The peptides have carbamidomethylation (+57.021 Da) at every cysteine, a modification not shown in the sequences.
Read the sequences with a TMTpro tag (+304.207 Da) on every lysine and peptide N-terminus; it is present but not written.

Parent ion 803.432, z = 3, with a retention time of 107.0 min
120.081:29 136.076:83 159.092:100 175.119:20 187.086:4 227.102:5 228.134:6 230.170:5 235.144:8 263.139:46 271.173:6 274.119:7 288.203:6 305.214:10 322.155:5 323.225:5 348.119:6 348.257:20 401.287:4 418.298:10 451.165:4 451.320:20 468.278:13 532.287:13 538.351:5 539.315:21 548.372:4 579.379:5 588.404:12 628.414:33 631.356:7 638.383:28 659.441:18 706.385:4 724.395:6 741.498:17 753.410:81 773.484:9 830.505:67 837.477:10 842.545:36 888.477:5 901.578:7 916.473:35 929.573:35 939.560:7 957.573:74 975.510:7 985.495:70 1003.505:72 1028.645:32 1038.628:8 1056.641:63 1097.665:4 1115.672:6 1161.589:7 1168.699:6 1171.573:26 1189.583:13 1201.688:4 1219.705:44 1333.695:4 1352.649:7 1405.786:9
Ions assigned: 175.119 (y1 +R) | 288.203 (y2 +I) | 401.287 (y3 +L) | 628.414 (y5 +LN) | 741.498 (y6 +I) | 842.545 (y7 +T) | 957.573 (y8 +D) | 1056.641 (y9 +V) | 1219.705 (y10 +Y) | 1405.786 (y11 +W) | 468.278 (b1 +Y) | 539.315 (b2 +A) | 638.383 (b3 +V) | 753.410 (b4 +D) | 916.473 (b5 +Y) | 1003.505 (b6 +S) | 1189.583 (b7 +W) | 1352.649 (b8 +Y) | 939.560 (y8-18) | 1038.628 (y9-18) | 1201.688 (y10-18) | 985.495 (b6-18) | 1171.573 (b7-18) | 888.477 (a5) | 975.510 (a6) | 1161.589 (a7) | 228.134 (int LN) | 235.144 (int YV-28) | 263.139 (int YV) | 274.119 (int SW) | 136.076 (Y immonium) | 159.092 (W immonium) | 305.214 (tag ion)
Peptide candidates: {"YAVDYSWYVDTILNLIR": "confident, 99%"}
PTMs: only the fixed ones | Theoretical neutral mass: 2407.2748 Da | Explained intensity: 72% | Bond coverage: 15 of 16 | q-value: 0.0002 | Taxon: Rattus norvegicus | Neutral mass: 2407.274 Da | Stretches of unproven order: L13-N14

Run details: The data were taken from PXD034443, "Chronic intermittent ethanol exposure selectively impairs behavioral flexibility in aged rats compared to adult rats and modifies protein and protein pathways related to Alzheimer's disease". Species sampled: Rattus norvegicus. Sample conditions: material: hippocampus; time: aged (70 weeks old at start); tmt mix: ethanol gavage and water gavage rats; fraction: 23. The digestion used trypsin. The spectra were recorded on Q Exactive HF.